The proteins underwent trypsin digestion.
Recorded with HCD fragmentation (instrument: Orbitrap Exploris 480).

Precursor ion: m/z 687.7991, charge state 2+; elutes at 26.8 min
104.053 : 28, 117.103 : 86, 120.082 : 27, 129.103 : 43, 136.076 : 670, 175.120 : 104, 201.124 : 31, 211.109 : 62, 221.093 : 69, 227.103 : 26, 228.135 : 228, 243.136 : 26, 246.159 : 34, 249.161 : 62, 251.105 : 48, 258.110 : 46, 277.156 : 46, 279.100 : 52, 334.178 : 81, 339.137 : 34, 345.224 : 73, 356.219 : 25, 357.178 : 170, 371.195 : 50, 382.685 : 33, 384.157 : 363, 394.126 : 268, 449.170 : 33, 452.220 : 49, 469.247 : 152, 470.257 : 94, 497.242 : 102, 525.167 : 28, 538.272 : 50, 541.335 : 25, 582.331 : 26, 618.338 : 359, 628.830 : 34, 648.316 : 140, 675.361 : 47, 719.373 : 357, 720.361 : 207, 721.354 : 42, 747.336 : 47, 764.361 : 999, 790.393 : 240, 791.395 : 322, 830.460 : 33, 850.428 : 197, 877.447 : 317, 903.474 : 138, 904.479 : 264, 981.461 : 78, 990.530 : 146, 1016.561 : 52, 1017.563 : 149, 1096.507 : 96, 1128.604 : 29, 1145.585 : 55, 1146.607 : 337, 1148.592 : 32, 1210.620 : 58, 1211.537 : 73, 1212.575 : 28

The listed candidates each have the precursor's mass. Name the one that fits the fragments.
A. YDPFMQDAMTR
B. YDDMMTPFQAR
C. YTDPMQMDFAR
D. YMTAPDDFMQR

Candidate B. Matches (b and y ions) = 4 for A, 11 for B, 3 for C and 2 for D.

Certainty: 99%
Interpreted peaks:
imm. Y 136.076
y5 618.338
y6 719.373
b3 394.126
y7 850.428
y1 175.120
y9 1096.507
y8 981.461
y10 1211.537
b2 279.100
a2 251.105
y2 246.159
imm. M 104.053
b4 525.167
imm. F 120.082
Apparently also in the isolation window: VQELLAAGMDVAR (2+, m/z 686.87): b2 228.135, y3 345.224, b3 357.178, y6 648.316, y8 790.393, y9 903.474, y10 1016.561